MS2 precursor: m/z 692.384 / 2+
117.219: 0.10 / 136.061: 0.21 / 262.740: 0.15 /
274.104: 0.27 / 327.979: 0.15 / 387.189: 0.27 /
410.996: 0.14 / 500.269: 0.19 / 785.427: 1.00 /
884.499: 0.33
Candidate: EGVTLVAILCTHK
Conf.: fairly confident
Other possibilities: n/a
Modified residues: none; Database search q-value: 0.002; Organism: Homo sapiens; Measured neutral mass: 1382.753 Da; Stretches of unproven order: E1-T4, A7-K13
Explained peaks: 387.189 = b4 | 500.269 = b5 | 785.427 = y7 | 884.499 = y8

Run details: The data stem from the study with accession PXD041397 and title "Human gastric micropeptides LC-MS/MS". Sample from Homo sapiens. The proteins had been digested by trypsin. The spectra were recorded on Orbitrap Fusion Lumos.